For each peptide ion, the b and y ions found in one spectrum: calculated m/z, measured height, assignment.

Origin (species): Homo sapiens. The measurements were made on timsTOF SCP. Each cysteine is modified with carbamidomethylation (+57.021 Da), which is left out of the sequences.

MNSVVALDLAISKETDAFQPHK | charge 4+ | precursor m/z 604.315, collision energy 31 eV
333.123 84 b_3
381.224 39 y_3
509.283 60 y_4
644.320 41 y_11^2
656.352 51 y_5
700.862 84 y_12^2
792.923 61 y_14^2
830.408 39 b_8
842.416 23 y_7
943.463 28 y_8
943.492 40 b_9
992.031 100 y_18^2

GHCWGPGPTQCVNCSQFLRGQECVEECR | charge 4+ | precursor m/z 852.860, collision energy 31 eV
539.730 48 b_10^2
541.198 63 b_4
593.235 64 y_4
598.219 52 b_5
619.745 80 b_11^2
726.301 88 b_13^2
791.859 87 y_12^2
806.316 100 b_14^2
849.346 71 b_8
855.888 11 y_13^2
1036.441 80 y_16^2
1165.990 58 y_18^2

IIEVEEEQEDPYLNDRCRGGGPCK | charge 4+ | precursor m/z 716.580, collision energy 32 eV
356.218 86 b_3
455.286 62 b_4
695.327 37 y_12^2
825.385 100 y_14^2
842.414 62 b_7
947.420 47 y_16^2
1011.449 60 y_17^2
1066.976 80 b_17^2
1075.971 57 y_18^2

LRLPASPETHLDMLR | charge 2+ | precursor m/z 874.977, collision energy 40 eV
270.192 52 b_2
383.277 41 b_3
419.243 60 y_3
534.270 37 y_4
638.398 7 b_6
647.354 100 y_5
735.451 35 b_7
784.413 7 y_6
864.494 12 b_8
885.461 27 y_7
965.541 50 b_9
1111.556 28 y_9
1330.711 20 b_12

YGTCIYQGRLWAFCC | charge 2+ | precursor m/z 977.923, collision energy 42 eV
486.148 57 y_3
557.185 100 y_4
595.254 64 b_5
743.264 59 y_5
758.318 75 b_6
856.348 67 y_6
1099.499 46 b_9
1360.593 73 y_10
1469.699 10 b_12

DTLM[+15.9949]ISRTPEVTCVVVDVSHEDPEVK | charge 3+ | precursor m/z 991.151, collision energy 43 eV
472.277 50 y_4
590.285 24 b_5
1039.505 19 y_9
1154.532 100 y_10
1253.601 73 y_11

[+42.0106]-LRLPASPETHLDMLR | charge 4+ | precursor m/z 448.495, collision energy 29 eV
288.203 55 y_2
392.710 68 y_6^2
419.243 40 y_3
425.287 41 b_3
443.234 69 y_7^2
507.755 95 y_8^2
534.270 89 y_4
556.282 100 y_9^2
593.377 44 b_5
599.798 41 y_10^2
635.316 13 y_11^2
647.354 57 y_5
784.413 40 y_6
885.461 9 y_7
1014.504 38 y_8
1111.556 18 y_9

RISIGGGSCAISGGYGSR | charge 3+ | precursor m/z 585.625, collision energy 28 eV
321.190 79 b_7^2
357.224 46 b_3
398.701 100 y_8^2
444.721 30 b_9^2
480.240 85 b_10^2
527.330 33 b_5
539.257 43 y_5
580.298 28 b_12^2
596.279 63 y_6
683.311 46 y_7
728.405 35 b_8
796.395 57 y_8
959.473 38 b_10
1072.557 42 b_11